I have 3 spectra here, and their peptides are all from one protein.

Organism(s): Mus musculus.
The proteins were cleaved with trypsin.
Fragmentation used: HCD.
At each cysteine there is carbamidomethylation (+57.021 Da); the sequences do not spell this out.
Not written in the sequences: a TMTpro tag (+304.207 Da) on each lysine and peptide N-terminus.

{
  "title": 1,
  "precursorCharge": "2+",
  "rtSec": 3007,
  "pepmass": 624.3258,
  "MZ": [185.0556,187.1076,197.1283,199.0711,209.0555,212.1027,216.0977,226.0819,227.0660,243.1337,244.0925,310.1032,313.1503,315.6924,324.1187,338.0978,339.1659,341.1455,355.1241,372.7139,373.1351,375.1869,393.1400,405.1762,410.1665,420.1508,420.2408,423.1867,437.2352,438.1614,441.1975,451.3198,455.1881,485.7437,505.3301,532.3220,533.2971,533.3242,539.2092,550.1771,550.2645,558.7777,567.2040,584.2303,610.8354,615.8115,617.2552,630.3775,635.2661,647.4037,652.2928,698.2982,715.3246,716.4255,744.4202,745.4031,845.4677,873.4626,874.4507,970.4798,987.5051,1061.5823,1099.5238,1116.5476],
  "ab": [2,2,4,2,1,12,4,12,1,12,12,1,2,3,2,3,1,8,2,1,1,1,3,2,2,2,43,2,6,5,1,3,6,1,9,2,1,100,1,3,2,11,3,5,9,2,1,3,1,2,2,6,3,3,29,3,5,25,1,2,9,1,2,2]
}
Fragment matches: b2 (533.3242) | b1 (420.2408) | b4 (744.4202) | b5 (873.4626) | int(PN) (212.1027) | int(NE) (244.0925) | int(NE-18) (226.0819) | y2-18 (243.1337) | b6 (987.5051) | a2 (505.3301) | int(PNE) (341.1455) | y6-17 (698.2982) | int(PNEN) (455.1881) | int(PNENE) (584.2303) | a5 (845.4677) | int(NE-28) (216.0977) | y6 (715.3246) | a4 (716.4255) | b3 (630.3775) | b7 (1116.5476) | b6-17 (970.4798) | precursor-17^2 (615.8115) | b7-17 (1099.5238) | int(ENE-18) (355.1241) | y3 (375.1869) | int(ENE) (373.1351)
Suggested sequence: DIPNENEL (confidence 0.99)

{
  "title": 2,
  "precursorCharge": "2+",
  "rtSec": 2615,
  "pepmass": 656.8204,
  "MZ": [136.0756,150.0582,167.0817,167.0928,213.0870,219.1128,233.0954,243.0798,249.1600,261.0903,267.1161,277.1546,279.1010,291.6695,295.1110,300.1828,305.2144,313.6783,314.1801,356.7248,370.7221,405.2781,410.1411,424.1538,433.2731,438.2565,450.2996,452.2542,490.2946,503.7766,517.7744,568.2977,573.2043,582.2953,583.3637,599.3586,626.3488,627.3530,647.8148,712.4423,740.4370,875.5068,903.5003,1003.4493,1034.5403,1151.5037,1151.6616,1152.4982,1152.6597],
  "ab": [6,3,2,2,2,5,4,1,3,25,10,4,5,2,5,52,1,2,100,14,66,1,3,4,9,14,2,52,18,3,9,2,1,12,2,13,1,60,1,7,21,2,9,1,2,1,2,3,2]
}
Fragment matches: b4^2 (370.7221) | b3 (627.3530) | b5^2 (452.2542) | y2-18 (261.0903) | b4 (740.4370) | b2 (490.2946) | a3 (599.3586) | b7^2 (582.2953) | int(YM-28) (267.1161) | b5 (903.5003) | b6^2 (517.7744) | b1 (433.2731) | a4 (712.4423) | imm(Y) (136.0756) | int(YM) (295.1110) | y2 (279.1010) | int(YME) (424.1538) | int(IY) (277.1546) | int(IY-28) (249.1600) | y1 (150.0582) | y3 (410.1411) | a5 (875.5068) | b6 (1034.5403) | y4 (573.2043) | precursor-18^2 (647.8148) | a1 (405.2781) | intact tag (305.2144)
Suggested sequence: QGHIYMEM (confidence 0.99)

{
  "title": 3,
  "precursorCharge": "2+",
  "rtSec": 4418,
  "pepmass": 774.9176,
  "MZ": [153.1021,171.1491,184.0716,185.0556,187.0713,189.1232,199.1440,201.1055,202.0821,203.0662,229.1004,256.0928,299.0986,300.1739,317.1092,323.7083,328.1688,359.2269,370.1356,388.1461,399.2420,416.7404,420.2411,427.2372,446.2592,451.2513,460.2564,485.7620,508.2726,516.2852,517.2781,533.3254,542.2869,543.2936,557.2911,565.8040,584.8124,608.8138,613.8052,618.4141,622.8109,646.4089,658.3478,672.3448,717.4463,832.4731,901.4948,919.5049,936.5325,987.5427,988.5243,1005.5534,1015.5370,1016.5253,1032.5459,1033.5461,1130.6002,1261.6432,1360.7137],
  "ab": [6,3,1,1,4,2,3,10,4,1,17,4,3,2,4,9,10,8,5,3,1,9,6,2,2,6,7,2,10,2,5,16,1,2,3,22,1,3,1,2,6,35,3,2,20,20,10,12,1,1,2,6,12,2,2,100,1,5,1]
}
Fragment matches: b7 (1033.5461) | b3 (646.4089) | b5 (832.4731) | b4 (717.4463) | int(PM) (229.1004) | b2 (533.3254) | b6 (919.5049) | b7-18 (1015.5370) | b6-18 (901.4948) | int(PMV) (328.1688) | int(PM-28) (201.1055) | a7 (1005.5534) | b1 (420.2411) | b9 (1261.6432) | int(AD) (187.0713) | int(SN) (202.0821) | int(DSN) (317.1092) | int(ADSN) (388.1461) | int(VV-28) (171.1491) | int(DSN-18) (299.0986) | int(VV) (199.1440) | y2 (189.1232) | y5 (516.2852) | int(PMVV) (427.2372) | a3 (618.4141) | b8 (1130.6002) | int(SN-18) (184.0716) | int(DS-18) (185.0556) | b10 (1360.7137) | int(DS) (203.0662)
Suggested sequence: DLIADSNPMVVA (confidence 0.99)

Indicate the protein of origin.
AP-2 complex subunit beta (Ap2b1, Q9DBG3).

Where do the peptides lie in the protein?
DLIADSNPMVVA (167-178), QGHIYMEM (733-740), DIPNENEL (843-850).

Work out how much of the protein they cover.
Coverage by residue: 28 of 937 (3%).